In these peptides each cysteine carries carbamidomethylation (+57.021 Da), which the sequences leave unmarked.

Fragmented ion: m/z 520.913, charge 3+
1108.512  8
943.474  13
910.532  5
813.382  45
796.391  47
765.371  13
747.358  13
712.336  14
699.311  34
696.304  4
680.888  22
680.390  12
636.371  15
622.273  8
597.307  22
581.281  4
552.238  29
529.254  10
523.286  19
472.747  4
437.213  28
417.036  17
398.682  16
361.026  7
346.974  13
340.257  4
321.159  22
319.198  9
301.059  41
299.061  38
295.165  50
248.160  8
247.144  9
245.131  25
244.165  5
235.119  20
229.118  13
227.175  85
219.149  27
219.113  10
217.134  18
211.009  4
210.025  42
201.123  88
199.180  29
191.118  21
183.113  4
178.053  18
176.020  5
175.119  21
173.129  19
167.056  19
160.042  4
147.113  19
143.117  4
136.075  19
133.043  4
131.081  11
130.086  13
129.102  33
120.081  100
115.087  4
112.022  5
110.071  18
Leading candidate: FAPHAGPSPFDFDR
Match confidence: 99%
Chemical formula: C73H97N19O20; Monoisotopic mass: 1559.7157 Da; Matched intensity: 24%; Bond coverage: 8 of 13; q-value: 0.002; Species: Drosophila melanogaster; Residues whose order the peaks leave open: F1-A2, P3-H4, A5-G6, P7-S8, F12-D13
Ion assignments:
1108.512  8 y10
943.474  13 ?
910.532  5 ?
813.382  45 ?
796.391  47 ?
765.371  13 b8
747.358  13 b8-H2O
712.336  14 ?
699.311  34 y5
696.304  4 ?
680.888  22 ?
680.390  12 ?
636.371  15 ?
622.273  8 ?
597.307  22 ?
581.281  4 b6
552.238  29 y4
529.254  10 ?
523.286  19 ?
472.747  4 ?
437.213  28 y3
417.036  17 ?
398.682  16 y6²⁺
361.026  7 ?
346.974  13 ?
340.257  4 ?
321.159  22 ?
319.198  9 ?
301.059  41 ?
299.061  38 ?
295.165  50 ?
248.160  8 ?
247.144  9 ?
245.131  25 ?
244.165  5 ?
235.119  20 ?
229.118  13 ?
227.175  85 ?
219.149  27 ?
219.113  10 b2
217.134  18 ?
211.009  4 ?
210.025  42 ?
201.123  88 ?
199.180  29 ?
191.118  21 a2
183.113  4 ?
178.053  18 ?
176.020  5 ?
175.119  21 y1
173.129  19 ?
167.056  19 ?
160.042  4 ?
147.113  19 ?
143.117  4 ?
136.075  19 ?
133.043  4 ?
131.081  11 ?
130.086  13 ?
129.102  33 ?
120.081  100 imm F
115.087  4 ?
112.022  5 ?
110.071  18 imm H

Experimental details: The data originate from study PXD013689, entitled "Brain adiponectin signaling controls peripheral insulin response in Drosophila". Sample organism: Drosophila melanogaster. Sample conditions: material: whole larvae lysate; extract: anti-Myc immunoprecipitation. The proteins underwent trypsin digestion. Source instrument: Q Exactive.